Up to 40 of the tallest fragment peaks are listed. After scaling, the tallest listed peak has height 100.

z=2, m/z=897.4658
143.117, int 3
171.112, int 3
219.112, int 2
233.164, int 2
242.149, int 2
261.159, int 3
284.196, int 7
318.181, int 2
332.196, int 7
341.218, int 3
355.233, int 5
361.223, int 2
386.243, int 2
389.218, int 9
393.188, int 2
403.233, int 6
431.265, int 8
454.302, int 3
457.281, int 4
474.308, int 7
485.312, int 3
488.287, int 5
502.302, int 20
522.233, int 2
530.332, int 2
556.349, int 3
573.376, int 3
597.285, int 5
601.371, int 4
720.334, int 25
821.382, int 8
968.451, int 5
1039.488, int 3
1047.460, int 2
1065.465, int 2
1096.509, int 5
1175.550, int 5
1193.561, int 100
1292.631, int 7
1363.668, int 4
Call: AVLFAVPGAFTPTC(cam)SQK
Confidence: 99%
Monoisotopic mass: 1792.9182 Da; Share of listed intensity explained: 81%; Backbone bonds with an ion: 11 of 16; Neutral mass: 1792.917 Da
Fragment ions:
143.117, int 3 "a2"
171.112, int 3 "b2"
219.112, int 2 "internal FA"
233.164, int 2 "internal LF-CO"
242.149, int 2 "none"
261.159, int 3 "internal LF"
284.196, int 7 "b3"
318.181, int 2 "internal FAV"
332.196, int 7 "internal LFA"
341.218, int 3 "none"
355.233, int 5 "none"
361.223, int 2 "none"
386.243, int 2 "none"
389.218, int 9 "none"
393.188, int 2 "none"
403.233, int 6 "none"
431.265, int 8 "b4"
454.302, int 3 "none"
457.281, int 4 "none"
474.308, int 7 "a5"
485.312, int 3 "none"
488.287, int 5 "none"
502.302, int 20 "b5"
522.233, int 2 "y4"
530.332, int 2 "none"
556.349, int 3 "none"
573.376, int 3 "a6"
597.285, int 5 "y11++"
601.371, int 4 "b6"
720.334, int 25 "y6"
821.382, int 8 "y7"
968.451, int 5 "y8"
1039.488, int 3 "y9"
1047.460, int 2 "none"
1065.465, int 2 "none"
1096.509, int 5 "y10"
1175.550, int 5 "y11-H2O"
1193.561, int 100 "y11"
1292.631, int 7 "y12"
1363.668, int 4 "y13"

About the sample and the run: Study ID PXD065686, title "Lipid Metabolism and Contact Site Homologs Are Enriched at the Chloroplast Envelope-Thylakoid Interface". The analysed material came from Lathyrus oleraceus. Sample details: material: chloroplast membrane fraction; extract: sucrose gradient membrane fraction, in-gel tryptic digest. Peptides were generated by digestion with trypsin. The peptides were measured on Orbitrap Eclipse.